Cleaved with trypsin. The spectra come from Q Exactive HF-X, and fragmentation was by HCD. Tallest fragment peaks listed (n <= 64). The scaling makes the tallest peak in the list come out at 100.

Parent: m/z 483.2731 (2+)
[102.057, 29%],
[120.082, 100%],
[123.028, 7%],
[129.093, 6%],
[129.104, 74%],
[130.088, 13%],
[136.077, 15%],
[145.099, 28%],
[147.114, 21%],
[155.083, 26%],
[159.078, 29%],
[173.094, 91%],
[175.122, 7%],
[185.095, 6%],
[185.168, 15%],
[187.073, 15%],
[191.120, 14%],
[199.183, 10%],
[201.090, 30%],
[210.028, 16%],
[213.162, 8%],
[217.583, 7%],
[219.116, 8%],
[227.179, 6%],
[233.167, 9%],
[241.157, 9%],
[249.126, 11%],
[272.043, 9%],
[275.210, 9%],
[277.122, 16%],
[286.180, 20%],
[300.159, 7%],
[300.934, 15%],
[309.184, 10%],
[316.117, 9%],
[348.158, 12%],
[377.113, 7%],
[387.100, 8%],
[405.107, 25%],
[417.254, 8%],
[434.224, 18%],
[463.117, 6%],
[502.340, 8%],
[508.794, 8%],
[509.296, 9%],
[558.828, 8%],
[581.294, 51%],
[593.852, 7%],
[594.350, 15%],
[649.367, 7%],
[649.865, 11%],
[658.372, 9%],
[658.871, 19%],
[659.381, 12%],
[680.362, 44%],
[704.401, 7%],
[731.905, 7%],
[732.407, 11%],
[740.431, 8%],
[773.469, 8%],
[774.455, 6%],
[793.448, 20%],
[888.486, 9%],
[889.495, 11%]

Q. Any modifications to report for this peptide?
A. No.

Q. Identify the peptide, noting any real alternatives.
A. TAIVFGMAR (95%)

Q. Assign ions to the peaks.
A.
120.082 imm. F
145.099 a2
155.083 b2-H2O
173.094 b2
175.122 y1
286.180 b3
417.254 int IVFG
434.224 y4
581.294 y5
680.362 y6
793.448 y7

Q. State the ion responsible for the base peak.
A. The ion imm. F accounts for m/z 120.082: the immonium ion of phenylalanine.

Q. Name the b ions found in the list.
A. b2 and b3.

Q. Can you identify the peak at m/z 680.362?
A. The peak at m/z 680.362 comes from y6, that is, the last 6 residues (VFGMAR), charge 1+.